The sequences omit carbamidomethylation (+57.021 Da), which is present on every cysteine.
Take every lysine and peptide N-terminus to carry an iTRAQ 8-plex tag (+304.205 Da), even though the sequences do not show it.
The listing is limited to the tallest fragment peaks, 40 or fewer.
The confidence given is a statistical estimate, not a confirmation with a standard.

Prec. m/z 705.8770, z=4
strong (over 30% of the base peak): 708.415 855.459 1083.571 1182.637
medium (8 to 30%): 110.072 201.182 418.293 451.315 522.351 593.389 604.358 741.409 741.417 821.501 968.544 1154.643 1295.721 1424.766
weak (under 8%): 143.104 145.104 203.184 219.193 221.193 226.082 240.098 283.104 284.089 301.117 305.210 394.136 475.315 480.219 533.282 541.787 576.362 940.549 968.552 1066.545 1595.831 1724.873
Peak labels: {"451.32": "y1", "522.35": "y2", "593.39": "y3", "418.29": "b1", "475.32": "b2", "604.36": "b3", "741.42": "b4", "855.46": "b5", "968.54": "b6", "1083.57": "b7", "1182.64": "b8", "1295.72": "b9", "1424.77": "b10", "1595.83": "b12", "1724.87": "b13", "1066.55": "b7-NH3", "533.28": "b7-H2O^2", "576.36": "a3", "940.55": "a6", "1154.64": "a8", "480.22": "int(HNID)", "110.07": "H immonium", "305.21": "cleaved tag"}
ID: LGEHNIDVLEGNEQFINAAK picked at isotope +1 90%
Modified residues: only the fixed ones | Formula: C110[13C]14H199N33[15N]2O39 | Theoretical neutral mass: 2818.5075 Da | Intensity explained: 73% | Cleavages seen: 15 of 19 | Order not shown by the fragments: G11-N12, Q14-N17

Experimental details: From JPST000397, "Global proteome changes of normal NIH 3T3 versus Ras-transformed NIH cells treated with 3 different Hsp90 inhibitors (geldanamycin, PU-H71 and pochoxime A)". Biological source: Mus musculus. Digestion enzyme: trypsin. Spectrometer: TripleTOF 5600.